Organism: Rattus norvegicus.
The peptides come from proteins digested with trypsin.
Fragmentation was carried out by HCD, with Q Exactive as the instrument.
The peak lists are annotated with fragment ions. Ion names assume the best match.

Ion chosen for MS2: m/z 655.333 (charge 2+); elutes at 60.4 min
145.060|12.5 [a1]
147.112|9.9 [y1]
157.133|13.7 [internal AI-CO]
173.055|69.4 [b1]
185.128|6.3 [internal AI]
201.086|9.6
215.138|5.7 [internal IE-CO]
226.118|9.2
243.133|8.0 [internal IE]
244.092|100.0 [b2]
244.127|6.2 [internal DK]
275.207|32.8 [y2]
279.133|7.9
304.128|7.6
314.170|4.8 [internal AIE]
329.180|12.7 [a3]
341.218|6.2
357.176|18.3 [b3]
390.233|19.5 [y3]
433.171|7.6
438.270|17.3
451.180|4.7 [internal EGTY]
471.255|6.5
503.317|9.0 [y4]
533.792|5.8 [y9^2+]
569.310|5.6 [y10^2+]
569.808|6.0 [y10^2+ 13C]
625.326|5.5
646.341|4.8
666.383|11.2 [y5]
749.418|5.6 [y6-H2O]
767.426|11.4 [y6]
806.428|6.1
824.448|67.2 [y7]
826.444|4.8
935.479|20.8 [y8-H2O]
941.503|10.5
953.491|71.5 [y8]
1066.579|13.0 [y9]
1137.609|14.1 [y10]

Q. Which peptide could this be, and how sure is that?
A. {"[Carbamyl]-EAIEGTYIDKK": "probable, 90%"}

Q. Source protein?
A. Small ribosomal subunit protein uS17 (Rps11, P62282), residues 49 to 59 (shared; other genes: 1).